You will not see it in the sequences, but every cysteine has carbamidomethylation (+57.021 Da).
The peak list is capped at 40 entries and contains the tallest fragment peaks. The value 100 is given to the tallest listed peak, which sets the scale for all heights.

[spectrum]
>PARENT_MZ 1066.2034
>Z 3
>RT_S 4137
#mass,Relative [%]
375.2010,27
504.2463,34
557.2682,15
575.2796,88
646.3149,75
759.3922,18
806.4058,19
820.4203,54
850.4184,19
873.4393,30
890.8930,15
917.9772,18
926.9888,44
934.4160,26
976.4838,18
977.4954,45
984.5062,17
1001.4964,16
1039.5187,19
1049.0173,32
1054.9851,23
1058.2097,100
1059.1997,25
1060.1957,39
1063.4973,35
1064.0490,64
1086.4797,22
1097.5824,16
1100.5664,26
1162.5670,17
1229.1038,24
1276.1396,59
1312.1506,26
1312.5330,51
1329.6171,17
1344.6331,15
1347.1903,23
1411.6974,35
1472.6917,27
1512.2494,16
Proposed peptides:
  GLDVSKPGETIESIANLQDEVQNLAAEEAR - 0.90
Modified residues: none; Chemical formula: C134H222N38O52; Precursor error: -0.4 ppm; Intensity explained: 58%; Bonds covered: 14 of 29; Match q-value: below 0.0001; Precursor neutral mass: 3195.588 Da; Order not shown by the fragments: G1-T10, E12-A15, D19-E20, E28-R30
Fragment matches: y5 at 575.2796; y6 at 646.3149; b24++ at 1276.1396; y18-NH3++ at 977.4954; b18++ at 926.9888; prec-H2O+++ at 1060.1957; b27++ at 1411.6974; y4 at 504.2463; b20++ at 1049.0173; y8 at 873.4393; y13 at 1472.6917; y3 at 375.2010; y10 at 1100.5664; b26++ at 1347.1903; b16++ at 806.4058; y15++ at 850.4184; y7 at 759.3922; b18-H2O++ at 917.9772; b10 at 984.5062; b22++ at 1162.5670; y9 at 1001.4964; b11 at 1097.5824; y5-H2O at 557.2682; y12 at 1344.6331

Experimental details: The sample was obtained from Arabidopsis thaliana. Conditions of this sample: extract: IgG bead affinity purification, in-gel tryptic digest. The protease here was trypsin. Instrument of acquisition: maXis.